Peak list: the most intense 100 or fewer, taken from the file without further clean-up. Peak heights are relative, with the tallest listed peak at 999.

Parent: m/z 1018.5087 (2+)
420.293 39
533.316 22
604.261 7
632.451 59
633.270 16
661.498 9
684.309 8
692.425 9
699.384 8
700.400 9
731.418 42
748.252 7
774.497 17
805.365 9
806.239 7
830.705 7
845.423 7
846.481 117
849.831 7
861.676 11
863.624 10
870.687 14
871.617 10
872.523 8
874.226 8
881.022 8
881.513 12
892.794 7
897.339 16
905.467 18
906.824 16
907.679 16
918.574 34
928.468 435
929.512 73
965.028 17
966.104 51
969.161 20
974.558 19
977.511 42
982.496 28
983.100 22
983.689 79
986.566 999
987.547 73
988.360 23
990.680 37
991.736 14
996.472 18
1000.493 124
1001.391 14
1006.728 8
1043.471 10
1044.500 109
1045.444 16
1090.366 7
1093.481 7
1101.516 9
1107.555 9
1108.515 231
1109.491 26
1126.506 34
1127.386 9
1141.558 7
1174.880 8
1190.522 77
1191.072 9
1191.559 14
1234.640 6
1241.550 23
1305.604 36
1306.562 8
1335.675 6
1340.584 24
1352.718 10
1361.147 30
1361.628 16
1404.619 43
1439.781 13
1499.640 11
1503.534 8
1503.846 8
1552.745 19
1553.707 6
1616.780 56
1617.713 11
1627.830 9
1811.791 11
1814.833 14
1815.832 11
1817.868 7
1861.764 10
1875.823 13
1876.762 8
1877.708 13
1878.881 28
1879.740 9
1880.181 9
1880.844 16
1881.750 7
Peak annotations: b2 = 533.316; b5 = 846.481; y7 = 928.468; b6-CH4SO = 929.512; y8 = 1043.471; b7 = 1108.515; y9 = 1190.522; y10-CH4SO = 1241.550; y10 = 1305.604; y11 = 1404.619; y13 = 1616.780; b11 = 1627.830
Putative IDs:
  [TMTpro]-DLVVDM[Oxidation]DPFFQAYR	99%
Modified residues: a TMTpro tag on the N-terminus and oxidation on M6
Chemical formula: C87[13C]7H139N19[15N]2O27S
Calculated monoisotopic mass: 2035.0046 Da
Mass error: -0.8 ppm
Share of listed intensity explained: 30%
Bond coverage: 8 of 13
From protein: Fumarate reductase iron-sulfur subunit (KY5_4958c, A0A291QEN2)
Location: 122-135
Species: Streptomyces formicae
Order not shown by the fragments: P8-Q11, A12-R14

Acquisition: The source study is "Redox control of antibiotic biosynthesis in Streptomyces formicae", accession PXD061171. Sample source (organism): Streptomyces formicae. The protease used was trypsin. Instrument: Orbitrap Eclipse; fragmentation: CID.